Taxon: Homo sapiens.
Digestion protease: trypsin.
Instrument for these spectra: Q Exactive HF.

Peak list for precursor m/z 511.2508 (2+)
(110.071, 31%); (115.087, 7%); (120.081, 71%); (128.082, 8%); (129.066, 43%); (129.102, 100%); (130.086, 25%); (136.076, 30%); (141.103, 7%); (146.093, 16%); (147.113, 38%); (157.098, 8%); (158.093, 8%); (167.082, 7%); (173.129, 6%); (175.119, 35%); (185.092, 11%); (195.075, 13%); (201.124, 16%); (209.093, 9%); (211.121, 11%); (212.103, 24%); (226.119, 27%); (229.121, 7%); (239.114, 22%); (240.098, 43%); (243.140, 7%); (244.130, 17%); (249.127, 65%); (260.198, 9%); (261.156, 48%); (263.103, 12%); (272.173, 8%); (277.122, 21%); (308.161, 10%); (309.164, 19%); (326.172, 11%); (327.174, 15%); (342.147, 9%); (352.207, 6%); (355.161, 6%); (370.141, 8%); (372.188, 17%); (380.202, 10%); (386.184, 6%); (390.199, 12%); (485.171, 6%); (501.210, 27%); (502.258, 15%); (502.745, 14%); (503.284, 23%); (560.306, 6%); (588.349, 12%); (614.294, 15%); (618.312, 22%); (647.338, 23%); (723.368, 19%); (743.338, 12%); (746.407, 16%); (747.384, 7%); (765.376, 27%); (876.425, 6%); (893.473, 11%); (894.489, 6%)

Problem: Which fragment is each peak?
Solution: 147.11 [y1] | 261.16 [y2] | 390.20 [y3] | 503.28 [y4] | 618.31 [y5] | 765.38 [y6] | 129.10 [y1-H2O] | 130.09 [y1-NH3] | 244.13 [y2-NH3] | 372.19 [y3-H2O] | 243.14 [y4-H2O 2+] | 239.11 [b2-H2O] | 240.10 [b2-NH3] | 386.18 [b3-H2O] | 501.21 [b4-H2O] | 614.29 [b5-H2O] | 743.34 [b6-H2O] | 120.08 [Imm-F]

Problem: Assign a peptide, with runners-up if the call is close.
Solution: QQFDLENK
P(correct): 99%